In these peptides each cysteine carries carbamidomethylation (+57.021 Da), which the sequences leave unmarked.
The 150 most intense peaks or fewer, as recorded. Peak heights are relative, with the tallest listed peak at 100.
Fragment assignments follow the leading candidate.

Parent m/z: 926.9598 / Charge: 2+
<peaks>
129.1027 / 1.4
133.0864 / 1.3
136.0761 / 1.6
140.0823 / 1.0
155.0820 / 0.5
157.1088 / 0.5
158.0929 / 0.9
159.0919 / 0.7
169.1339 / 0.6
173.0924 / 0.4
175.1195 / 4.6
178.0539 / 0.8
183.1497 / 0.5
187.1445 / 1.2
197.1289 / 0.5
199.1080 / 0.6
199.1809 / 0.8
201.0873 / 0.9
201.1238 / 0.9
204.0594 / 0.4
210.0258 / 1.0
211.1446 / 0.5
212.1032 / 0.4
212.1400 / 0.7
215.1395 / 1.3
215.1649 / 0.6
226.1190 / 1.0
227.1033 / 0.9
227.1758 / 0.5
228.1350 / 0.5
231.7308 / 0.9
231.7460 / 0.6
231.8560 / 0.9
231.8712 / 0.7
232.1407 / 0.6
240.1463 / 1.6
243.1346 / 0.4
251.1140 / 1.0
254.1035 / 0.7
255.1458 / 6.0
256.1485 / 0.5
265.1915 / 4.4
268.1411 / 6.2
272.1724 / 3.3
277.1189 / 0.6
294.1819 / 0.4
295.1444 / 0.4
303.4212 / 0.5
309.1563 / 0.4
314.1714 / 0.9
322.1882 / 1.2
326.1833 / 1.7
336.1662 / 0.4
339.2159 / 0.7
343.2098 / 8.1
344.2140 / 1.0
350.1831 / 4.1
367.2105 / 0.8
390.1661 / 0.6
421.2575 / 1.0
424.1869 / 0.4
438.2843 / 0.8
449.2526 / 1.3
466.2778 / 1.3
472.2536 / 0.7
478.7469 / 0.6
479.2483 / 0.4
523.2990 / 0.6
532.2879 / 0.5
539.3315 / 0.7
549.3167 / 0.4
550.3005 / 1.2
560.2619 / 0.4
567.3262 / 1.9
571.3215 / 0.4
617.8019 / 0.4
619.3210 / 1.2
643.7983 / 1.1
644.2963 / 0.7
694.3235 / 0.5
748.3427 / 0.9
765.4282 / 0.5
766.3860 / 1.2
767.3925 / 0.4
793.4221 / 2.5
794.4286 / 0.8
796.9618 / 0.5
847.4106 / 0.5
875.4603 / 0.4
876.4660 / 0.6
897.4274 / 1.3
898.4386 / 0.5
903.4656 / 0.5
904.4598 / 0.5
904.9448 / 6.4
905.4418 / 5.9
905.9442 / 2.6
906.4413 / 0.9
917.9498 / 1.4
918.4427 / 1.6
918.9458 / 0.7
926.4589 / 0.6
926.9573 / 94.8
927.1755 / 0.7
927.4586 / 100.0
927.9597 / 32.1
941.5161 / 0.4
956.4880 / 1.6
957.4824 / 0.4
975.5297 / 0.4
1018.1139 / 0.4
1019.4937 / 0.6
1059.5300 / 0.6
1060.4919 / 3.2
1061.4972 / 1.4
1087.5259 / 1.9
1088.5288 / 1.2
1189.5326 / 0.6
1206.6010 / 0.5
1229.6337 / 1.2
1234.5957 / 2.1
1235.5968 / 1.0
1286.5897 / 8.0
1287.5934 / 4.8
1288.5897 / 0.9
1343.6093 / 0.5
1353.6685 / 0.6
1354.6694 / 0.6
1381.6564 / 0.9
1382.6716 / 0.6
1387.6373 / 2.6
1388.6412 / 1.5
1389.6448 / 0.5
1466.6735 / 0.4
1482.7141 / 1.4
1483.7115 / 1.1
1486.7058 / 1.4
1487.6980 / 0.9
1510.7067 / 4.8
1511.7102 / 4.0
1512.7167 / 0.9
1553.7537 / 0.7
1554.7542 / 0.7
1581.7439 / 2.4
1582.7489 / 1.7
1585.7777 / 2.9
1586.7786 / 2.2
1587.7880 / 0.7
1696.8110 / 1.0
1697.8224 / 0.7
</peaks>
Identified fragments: 175.1195 (y1 +R), 272.1724 (y2 +P), 343.2098 (y3 +A), 472.2536 (y4 +E), 619.3210 (y5 +F), 766.3860 (y6 +F), 897.4274 (y7 +M), 1060.4919 (y8 +Y), 1189.5326 (y9 +E), 1286.5897 (y10 +P), 643.7983 (y10(2+)), 1387.6373 (y11 +T), 694.3235 (y11(2+)), 1486.7058 (y12 +V), 1585.7777 (y13 +V), 268.1411 (b2 +(-17.03)-QR), 367.2105 (b3 +V), 466.2778 (b4 +V), 567.3262 (b5 +T), 793.4221 (b7 +PE), 956.4880 (b8 +Y), 478.7469 (b8(2+)), 1087.5259 (b9 +M), 1234.5957 (b10 +F), 617.8019 (b10(2+)), 1381.6564 (b11 +F), 1510.7067 (b12 +E), 1581.7439 (b13 +A), 157.1088 (y1-18), 158.0929 (y1-17), 255.1458 (y2-17), 326.1833 (y3-17), 251.1140 (b2-17), 350.1831 (b3-17), 449.2526 (b4-17), 549.3167 (b5-18), 550.3005 (b5-17), 240.1463 (a2), 339.2159 (a3), 438.2843 (a4), 539.3315 (a5), 765.4282 (a7), 1059.5300 (a9), 1206.6010 (a10), 1353.6685 (a11), 1482.7141 (a12), 1553.7537 (a13), 917.9498 (parent-18(2+)), 926.9573 (parent(2+)), 173.0924 (int. EA-28), 199.1080 (int. TP), 201.0873 (int. EA), 201.1238 (int. VT), 227.1033 (int. PE), 277.1189 (int. FE), 295.1444 (int. FF), 390.1661 (int. PEY), 424.1869 (int. FFE), 136.0761 (immonium Y), 256.1485 (y2-17 13C), 344.2140 (y3 13C), 479.2483 (b8(2+) 13C), 644.2963 (y10(2+) 13C), 767.3925 (y6 13C), 794.4286 (b7 13C), 898.4386 (y7 13C), 927.4586 (parent(2+) 13C), 927.9597 (parent(2+) 13C2), 1061.4972 (y8 13C), 1088.5288 (b9 13C), 1235.5968 (b10 13C), 1287.5934 (y10 13C), 1288.5897 (y10 13C2), 1354.6694 (a11 13C), 1382.6716 (b11 13C), 1388.6412 (y11 13C), 1389.6448 (y11 13C2), 1483.7115 (a12 13C), 1487.6980 (y12 13C), 1511.7102 (b12 13C), 1512.7167 (b12 13C2), 1554.7542 (a13 13C), 1582.7489 (b13 13C), 1586.7786 (y13 13C), 1587.7880 (y13 13C2)
Proposed sequence: (-17.03)-QRVVTPEYMFFEAPR
Assignment confidence: high
Modifications: cyclisation to pyroglutamate on the N-terminus
Formula: C86H125N21O23S
Calculated mass: 1851.8978 Da
Precursor error: +3.9 ppm
Explained intensity: 85%
Protein's organism: Candidatus Nitrospira
Order not fixed by the main ion series: Q1-R2

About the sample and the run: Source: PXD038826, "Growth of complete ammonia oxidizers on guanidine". The analysed material came from Candidatus Nitrospira inopinata. Cells lysed in urea/thiourea, reduced with DTT, alkylated with iodoacetamide, trypsin digested, desalted on C18 ZipTips; nanoLC-MS on Q Exactive HF, Orbitrap MS 350-1550 m/z at 120,000 resolution. Proteins were proteolysed with trypsin. Mass spectrometer: Q Exactive HF. Fragmentation method: HCD.